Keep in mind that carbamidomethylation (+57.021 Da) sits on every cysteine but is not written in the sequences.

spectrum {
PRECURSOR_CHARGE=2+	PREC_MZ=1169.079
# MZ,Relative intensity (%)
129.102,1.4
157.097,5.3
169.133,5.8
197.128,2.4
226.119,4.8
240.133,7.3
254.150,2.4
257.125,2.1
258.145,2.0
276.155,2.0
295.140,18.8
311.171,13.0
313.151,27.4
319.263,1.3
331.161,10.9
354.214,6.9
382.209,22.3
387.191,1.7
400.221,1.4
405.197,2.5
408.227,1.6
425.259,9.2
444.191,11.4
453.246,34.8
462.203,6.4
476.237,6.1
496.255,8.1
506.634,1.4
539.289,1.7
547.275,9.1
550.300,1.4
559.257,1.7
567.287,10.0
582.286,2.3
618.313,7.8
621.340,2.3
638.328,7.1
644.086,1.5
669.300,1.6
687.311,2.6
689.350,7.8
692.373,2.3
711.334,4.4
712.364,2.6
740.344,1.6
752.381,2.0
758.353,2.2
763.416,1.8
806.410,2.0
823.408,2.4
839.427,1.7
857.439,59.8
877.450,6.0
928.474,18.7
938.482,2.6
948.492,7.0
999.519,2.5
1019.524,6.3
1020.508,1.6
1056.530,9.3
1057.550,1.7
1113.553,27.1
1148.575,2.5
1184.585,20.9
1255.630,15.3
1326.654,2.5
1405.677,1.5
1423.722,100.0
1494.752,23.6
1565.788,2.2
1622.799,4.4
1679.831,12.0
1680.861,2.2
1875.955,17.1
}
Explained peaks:
ion	m/z
a1	129.102
b1	157.097
int PV-CO	169.133
int PV	197.128
b2-H2O	226.119
int AAP	240.133
int PVG	254.150
int GGAA	257.125
y2-H2O	258.145
y2	276.155
int PVGG	311.171
b3-H2O	313.151
b3	331.161
int PVGGA	382.209
y3-H2O	387.191
y3	405.197
b4-H2O	444.191
int PVGGAA	453.246
b4	462.203
y4	476.237
y5	547.275
b5	559.257
y6	618.313
y7	689.350
y17^2	712.364
y9-H2O	839.427
y9	857.439
y10	928.474
y23^2	938.482
y11	999.519
y12	1056.530
y13	1113.553
y14	1184.585
y15	1255.630
y16	1326.654
y17	1423.722
y18	1494.752
y19	1565.788
y20	1622.799
y21	1679.831
y23	1875.955
Call: [+43.0058]-LSSMPVGGAAPAAAGGAAPAAAAAEEK, probability 85%
Mods: carbamylation on the N-terminus
Molecular formula: C98H161N29O35S
Theoretical neutral mass: 2336.1431 Da
Explained intensity: 80%
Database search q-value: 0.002
Protein's organism: Trichoplusia ni

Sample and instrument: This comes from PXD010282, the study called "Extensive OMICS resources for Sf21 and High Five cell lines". The study covers Spodoptera frugiperda and Trichoplusia ni. Experimental condition: strain: High Five; material: cells; extract: tryptic peptides, high pH reversed-phase prefractionated; method: MaxQuant Andromeda peak list, HCD FTMS. Digested with trypsin. Fragment peaks have been charge-reduced to 1+ wherever their charge could be determined.